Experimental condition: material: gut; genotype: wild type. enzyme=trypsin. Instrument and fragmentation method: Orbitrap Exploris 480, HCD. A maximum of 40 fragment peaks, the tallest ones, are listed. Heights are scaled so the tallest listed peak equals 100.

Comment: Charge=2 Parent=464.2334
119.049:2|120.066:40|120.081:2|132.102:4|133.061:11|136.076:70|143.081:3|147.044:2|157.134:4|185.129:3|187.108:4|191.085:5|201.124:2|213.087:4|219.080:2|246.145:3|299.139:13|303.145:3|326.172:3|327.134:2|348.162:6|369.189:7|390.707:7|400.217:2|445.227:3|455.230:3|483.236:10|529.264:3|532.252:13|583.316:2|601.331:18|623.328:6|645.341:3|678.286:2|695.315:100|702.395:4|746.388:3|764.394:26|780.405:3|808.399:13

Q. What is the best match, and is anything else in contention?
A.
- YYRPDLT (confident)

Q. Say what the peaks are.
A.
m/z 120.066: y1
m/z 445.227: y4
m/z 601.331: y5
m/z 764.394: y6
m/z 327.134: b2
m/z 483.236: b3
m/z 695.315: b5
m/z 348.162: b5++
m/z 808.399: b6
m/z 583.316: y5-H2O
m/z 746.388: y6-H2O
m/z 678.286: b5-NH3
m/z 299.139: a2
m/z 780.405: a6
m/z 455.230: precursor-H2O++
m/z 213.087: internal-PD
m/z 326.172: internal-PDL
m/z 369.189: internal-RPD
m/z 532.252: internal-YRPD
m/z 136.076: Imm-Y